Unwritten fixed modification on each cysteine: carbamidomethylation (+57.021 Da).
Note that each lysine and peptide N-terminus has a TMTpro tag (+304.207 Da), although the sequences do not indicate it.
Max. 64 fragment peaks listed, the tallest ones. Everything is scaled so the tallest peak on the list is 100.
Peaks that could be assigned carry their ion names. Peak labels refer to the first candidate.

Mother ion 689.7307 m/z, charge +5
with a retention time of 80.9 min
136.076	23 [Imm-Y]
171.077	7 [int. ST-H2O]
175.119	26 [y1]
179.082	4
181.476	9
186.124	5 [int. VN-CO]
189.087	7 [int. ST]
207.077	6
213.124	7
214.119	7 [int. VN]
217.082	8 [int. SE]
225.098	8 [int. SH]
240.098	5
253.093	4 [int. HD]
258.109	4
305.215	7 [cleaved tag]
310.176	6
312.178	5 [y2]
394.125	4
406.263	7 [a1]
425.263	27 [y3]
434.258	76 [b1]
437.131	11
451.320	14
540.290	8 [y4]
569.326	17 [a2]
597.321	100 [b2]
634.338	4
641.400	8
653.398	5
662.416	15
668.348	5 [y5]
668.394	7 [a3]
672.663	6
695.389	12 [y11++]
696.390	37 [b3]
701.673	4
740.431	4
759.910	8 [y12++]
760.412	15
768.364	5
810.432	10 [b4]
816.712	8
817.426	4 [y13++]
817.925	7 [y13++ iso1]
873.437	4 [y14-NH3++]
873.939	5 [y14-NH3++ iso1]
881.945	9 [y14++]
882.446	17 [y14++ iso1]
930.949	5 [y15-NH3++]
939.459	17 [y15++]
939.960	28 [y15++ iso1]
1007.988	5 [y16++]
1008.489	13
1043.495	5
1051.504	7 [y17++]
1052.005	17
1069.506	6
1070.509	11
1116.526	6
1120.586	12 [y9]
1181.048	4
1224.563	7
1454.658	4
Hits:
1. EYVNSTSEESHDEDEIRPVQQQDLHR [0.99]
Modifications: only the fixed ones | Formula: C137[13C]7H223N41[15N]2O55 | Calculated mass: 3443.6150 Da | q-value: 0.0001 | Order not fixed by the main ion series: S5-E9, I16-R17, P18-Q21

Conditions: The study covers Homo sapiens and Mus musculus. Experimental condition: run type: fraction series; material: hippocampus; tmt channels: wild type and Crbn knockout mice (4 each); fraction: 14. The sample was digested using trypsin. The mass spectrometer used was Orbitrap Eclipse, with HCD as the fragmentation method.